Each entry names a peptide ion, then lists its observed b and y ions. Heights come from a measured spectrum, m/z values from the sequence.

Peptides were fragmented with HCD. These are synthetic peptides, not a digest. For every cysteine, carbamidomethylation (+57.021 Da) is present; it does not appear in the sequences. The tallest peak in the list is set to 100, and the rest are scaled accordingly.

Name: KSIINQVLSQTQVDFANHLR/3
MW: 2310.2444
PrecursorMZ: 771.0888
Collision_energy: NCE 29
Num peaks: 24
175.119 73 y1
288.203 40 y2
379.209 21 y6²⁺
425.262 12 y3
436.722 12 y7²⁺
442.302 14 b4
448.782 10 b8²⁺
486.257 17 y8²⁺
539.305 31 y4
600.810 17 y10²⁺
606.851 16 b11²⁺
610.342 23 y5
684.404 23 b6
708.355 16 y12²⁺
757.410 42 y6
783.472 34 b7
872.437 100 y7
896.556 29 b8
971.506 62 y8
983.588 14 b9
992.024 14 y17²⁺
1099.564 29 y9
1111.647 15 b10
1200.612 15 y10

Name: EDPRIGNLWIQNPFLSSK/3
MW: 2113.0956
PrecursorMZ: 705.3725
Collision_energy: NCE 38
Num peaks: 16
147.113 23 y1
234.145 22 y2
321.177 57 y3
339.695 10 y6²⁺
434.261 36 y4
448.235 4 b8²⁺
541.275 6 b9²⁺
581.329 15 y5
678.382 100 y6
782.379 25 b7
792.425 43 y7
895.463 45 b8
920.484 23 y8
1033.568 26 y9
1081.542 21 b9
1194.627 3 b10

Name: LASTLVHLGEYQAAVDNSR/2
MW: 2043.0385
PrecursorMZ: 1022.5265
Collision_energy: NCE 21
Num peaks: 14
376.194 34 y3
491.221 21 y4
585.361 15 b6
722.420 23 b7
730.350 33 y13²⁺
779.884 39 y14²⁺
835.504 63 b8
930.466 34 y17²⁺
1184.631 18 b11
1209.549 100 y11
1322.634 31 y12
1459.692 77 y13
1558.761 20 y14
1668.859 32 b16

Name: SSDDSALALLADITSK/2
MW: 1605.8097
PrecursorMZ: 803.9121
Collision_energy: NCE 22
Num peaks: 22
147.113 6 y1
175.071 3 b2
234.145 7 y2
335.193 24 y3
405.125 13 b4
448.277 7 y4
492.157 10 b5
563.194 29 b6
563.304 33 y5
634.341 77 y6
676.278 37 b7
716.880 6 y14²⁺
747.316 26 b8
860.509 55 y8
931.546 100 y9
973.484 32 b10
1044.630 43 y10
1115.667 15 y11
1159.548 8 b12
1202.699 9 y12
1272.632 11 b13
1317.726 5 y13

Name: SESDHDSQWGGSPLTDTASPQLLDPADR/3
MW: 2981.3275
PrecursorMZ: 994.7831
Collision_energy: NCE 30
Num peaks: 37
175.119 12 y1
217.082 5 b2
290.146 2 y2
361.183 1 y3
458.236 100 y4
464.248 1 y8²⁺
512.775 14 y9²⁺
536.702 1 b9²⁺
556.200 4 b5
556.291 2 y10²⁺
565.213 1 b10²⁺
573.263 17 y5
593.723 1 b11²⁺
637.239 2 b12²⁺
671.227 7 b6
685.766 2 b13²⁺
686.347 16 y6
742.308 2 b14²⁺
758.259 5 b7
792.832 2 b15²⁺
799.431 13 y7
855.439 2 y16²⁺
886.317 14 b8
900.869 2 b17²⁺
936.388 1 b18²⁺
979.904 1 b19²⁺
1024.542 52 y9
1072.397 12 b9
1111.574 26 y10
1129.418 5 b10
1182.611 11 y11
1186.440 6 b11
1273.472 17 b12
1283.659 5 y12
1398.686 5 y13
1483.608 4 b14
1499.734 4 y14

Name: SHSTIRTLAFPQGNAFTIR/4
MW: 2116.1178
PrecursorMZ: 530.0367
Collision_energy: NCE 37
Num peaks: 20
175.119 57 y1
225.098 64 b2
288.203 14 y2
312.130 8 b3
341.685 5 b6²⁺
389.251 54 y3
392.209 10 b7²⁺
448.751 28 b8²⁺
484.270 100 b9²⁺
536.319 61 y4
557.804 62 b10²⁺
606.330 7 b11²⁺
607.356 38 y5
682.363 9 b6
698.870 7 b13²⁺
721.399 17 y6
778.421 49 y7
896.495 6 b8
967.532 50 b9
1114.600 37 b10

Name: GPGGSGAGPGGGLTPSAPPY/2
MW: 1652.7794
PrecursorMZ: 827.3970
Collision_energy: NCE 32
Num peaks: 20
155.081 1 b2
182.081 2 y1
212.103 1 b3
269.124 1 b4
279.134 39 y2
356.156 1 b5
376.187 100 y3
413.178 1 b6
447.224 2 y4
484.215 1 b7
541.237 1 b8
631.309 4 y6
695.311 1 b10
732.356 1 y7
752.332 1 b11
809.354 1 b12
922.438 3 b13
1023.485 5 b14
1207.570 1 b16
1278.607 7 b17

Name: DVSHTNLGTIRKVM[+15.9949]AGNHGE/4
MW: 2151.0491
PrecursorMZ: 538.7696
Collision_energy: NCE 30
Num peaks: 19
148.060 18 y1
205.082 4 y2
215.103 4 b2
302.135 1 b3
327.646 1 b6²⁺
500.265 2 y14³⁺
538.279 100 y15³⁺
566.298 1 b16³⁺
571.962 4 y16³⁺
604.312 3 b17³⁺
614.317 1 y11²⁺
617.648 5 y17³⁺
646.659 15 y18³⁺
649.999 1 b18³⁺
654.284 2 b6
661.862 2 b12²⁺
664.841 2 y12²⁺
693.351 6 y13²⁺
857.439 5 y16²⁺

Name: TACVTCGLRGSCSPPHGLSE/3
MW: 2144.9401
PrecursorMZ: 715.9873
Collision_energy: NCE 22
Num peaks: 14
173.092 43 b2
333.123 25 b3
432.191 18 b4
510.242 4 b9²⁺
642.294 20 y12²⁺
698.836 15 y13²⁺
727.346 20 y14²⁺
736.362 12 y7
807.362 31 y15²⁺
823.394 5 y8
857.885 100 y16²⁺
907.420 80 y17²⁺
956.435 5 b18²⁺
987.435 92 y18²⁺

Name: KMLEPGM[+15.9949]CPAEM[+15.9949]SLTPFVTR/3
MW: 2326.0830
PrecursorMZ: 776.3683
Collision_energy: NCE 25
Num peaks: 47
175.119 3 y1
260.143 2 b2
276.167 10 y2
310.182 18 y5²⁺
360.706 8 y6²⁺
373.227 10 b3
375.235 3 y3
402.193 1 b7²⁺
482.208 4 b8²⁺
502.269 78 b4
522.303 3 y4
530.735 3 b9²⁺
534.281 9 y9²⁺
566.253 12 b10²⁺
598.803 3 y10²⁺
599.322 3 b5
619.356 100 y5
630.775 17 b11²⁺
656.344 2 b6
682.848 23 y12²⁺
704.292 18 b12²⁺
720.404 83 y6
747.808 16 b13²⁺
762.863 13 y13²⁺
803.379 11 b7
804.350 11 b14²⁺
833.488 26 y7
836.381 1 y14²⁺
854.874 25 b15²⁺
864.891 2 y15²⁺
913.418 67 y16²⁺
920.520 42 y8
963.410 23 b8
976.935 1 b17²⁺
977.939 4 y17²⁺
1034.481 1 y18²⁺
1060.462 1 b9
1067.555 24 y9
1131.500 12 b10
1196.598 11 y10
1260.542 12 b11
1267.635 2 y11
1364.688 3 y12
1407.578 2 b12
1494.609 1 b13
1607.694 2 b14
1708.741 2 b15

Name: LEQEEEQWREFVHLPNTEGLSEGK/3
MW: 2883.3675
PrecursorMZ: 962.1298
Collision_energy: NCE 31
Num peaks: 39
147.113 8 y1
204.134 20 y2
243.134 14 b2
333.177 5 y3
371.193 6 b3
420.209 14 y4
500.235 3 b4
516.254 7 y10²⁺
533.293 4 y5
572.796 2 y11²⁺
590.314 15 y6
641.325 6 y12²⁺
679.305 9 b10²⁺
719.357 6 y7
752.839 4 b11²⁺
802.373 4 b12²⁺
820.405 7 y8
870.902 26 b13²⁺
906.966 2 y16²⁺
927.444 12 b14²⁺
934.448 7 y9
1031.500 100 y10
1064.035 3 y18²⁺
1128.556 5 y19²⁺
1144.584 13 y11
1176.548 6 b19²⁺
1193.077 4 y20²⁺
1233.090 2 b20²⁺
1257.598 4 y21²⁺
1276.606 3 b21²⁺
1281.643 6 y12
1321.628 5 y22²⁺
1341.128 2 b22²⁺
1357.602 3 b10
1369.638 3 b23²⁺
1504.670 5 b11
1603.739 23 b12
1740.798 3 b13
1853.882 4 b14

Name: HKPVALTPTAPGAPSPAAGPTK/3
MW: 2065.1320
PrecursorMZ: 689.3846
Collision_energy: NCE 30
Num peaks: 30
147.113 9 y1
266.161 18 b2
267.163 5 b5²⁺
321.184 5 y7²⁺
345.213 6 y3
374.229 4 b7²⁺
402.235 21 y4
413.227 15 y9²⁺
422.756 7 b8²⁺
448.745 5 y10²⁺
473.272 16 y5
473.279 16 b9²⁺
477.256 3 y11²⁺
508.798 9 b10²⁺
525.783 54 y12²⁺
561.301 9 y13²⁺
621.354 7 b13²⁺
641.362 35 y7
646.404 10 b6
660.351 9 y15²⁺
728.394 10 y8
747.451 30 b7
797.441 6 b17²⁺
825.446 100 y9
896.484 9 y10
945.552 5 b9
953.505 22 y11
1016.589 25 b10
1050.558 68 y12
1319.695 5 y15

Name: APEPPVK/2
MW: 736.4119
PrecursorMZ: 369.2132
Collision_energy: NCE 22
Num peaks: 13
147.113 3 y1
169.097 7 b2
220.647 1 y4²⁺
246.181 1 y2
298.140 3 b3
333.695 100 y6²⁺
343.234 2 y3
395.193 1 b4
440.287 24 y4
492.245 1 b5
569.329 13 y5
591.314 2 b6
666.382 13 y6

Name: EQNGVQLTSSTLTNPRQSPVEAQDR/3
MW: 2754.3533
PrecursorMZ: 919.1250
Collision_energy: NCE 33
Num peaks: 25
175.119 45 y1
258.108 15 b2
290.146 4 y2
372.151 2 b3
429.173 8 b4
489.242 24 y4
528.241 4 b5
618.284 5 y5
641.829 18 y11²⁺
698.850 7 y12²⁺
717.353 2 y6
749.374 12 y13²⁺
805.916 11 y14²⁺
814.405 12 y7
856.440 14 y15²⁺
899.956 21 y16²⁺
901.437 13 y8
943.472 53 y17²⁺
993.996 100 y18²⁺
1029.496 8 y9
1050.538 66 y19²⁺
1114.567 75 y20²⁺
1164.101 11 y21²⁺
1192.612 16 y22²⁺
1249.633 22 y23²⁺